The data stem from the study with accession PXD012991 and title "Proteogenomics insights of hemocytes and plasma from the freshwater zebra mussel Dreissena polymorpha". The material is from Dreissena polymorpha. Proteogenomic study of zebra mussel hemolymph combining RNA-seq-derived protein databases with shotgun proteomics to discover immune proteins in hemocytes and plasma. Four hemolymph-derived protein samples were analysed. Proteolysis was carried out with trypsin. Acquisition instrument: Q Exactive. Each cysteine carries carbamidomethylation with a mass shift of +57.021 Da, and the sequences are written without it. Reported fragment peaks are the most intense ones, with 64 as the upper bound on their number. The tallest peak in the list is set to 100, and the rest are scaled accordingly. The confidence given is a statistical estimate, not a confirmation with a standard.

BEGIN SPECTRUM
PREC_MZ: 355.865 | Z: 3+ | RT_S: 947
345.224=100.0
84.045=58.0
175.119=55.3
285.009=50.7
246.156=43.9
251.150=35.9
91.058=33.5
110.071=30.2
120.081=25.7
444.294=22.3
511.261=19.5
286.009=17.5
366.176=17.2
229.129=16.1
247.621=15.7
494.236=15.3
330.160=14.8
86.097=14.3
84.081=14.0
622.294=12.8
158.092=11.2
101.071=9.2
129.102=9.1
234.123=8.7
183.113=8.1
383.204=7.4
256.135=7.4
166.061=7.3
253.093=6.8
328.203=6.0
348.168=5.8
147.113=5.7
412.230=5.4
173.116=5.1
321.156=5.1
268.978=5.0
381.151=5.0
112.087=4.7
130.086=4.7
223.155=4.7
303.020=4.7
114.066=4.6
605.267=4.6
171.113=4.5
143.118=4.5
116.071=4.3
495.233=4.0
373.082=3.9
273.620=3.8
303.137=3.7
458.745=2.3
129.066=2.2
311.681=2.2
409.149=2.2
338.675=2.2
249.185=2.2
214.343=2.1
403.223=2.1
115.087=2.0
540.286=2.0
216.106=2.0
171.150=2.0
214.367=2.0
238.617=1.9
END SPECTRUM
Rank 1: LHDQQVVAR
Match probability: 99%
Modifications: none
Calculated monoisotopic mass: 1064.5727 Da
Protein: Wiskott-Aldrich syndrome protein family member (DPMN_050697, A0A9D4HNB3)
Residues: 106-114
Species: Dreissena polymorpha
Precursor neutral mass: 1064.573 Da
Peak annotations:
| m/z | ion |
|---|---|
| 84.045 | Imm-Q-17 |
| 86.097 | Imm-L/I |
| 101.071 | Imm-Q |
| 110.071 | Imm-H |
| 112.087 | Imm-R-17 |
| 143.118 | int VA-28 |
| 158.092 | y1-17 |
| 171.113 | int VA |
| 173.116 | y3(2+) |
| 175.119 | y1 |
| 223.155 | a2 |
| 229.129 | y2-17 |
| 238.617 | b4-18(2+) |
| 246.156 | y2 |
| 247.621 | b4(2+) |
| 251.150 | b2 |
| 253.093 | int HD |
| 303.137 | b5-17(2+) |
| 345.224 | y3 |
| 348.168 | b3-18 |
| 366.176 | b3 |
| 381.151 | int HDQ |
| 444.294 | y4 |
| 494.236 | b4 |
| 605.267 | b5-17 |
| 622.294 | b5 |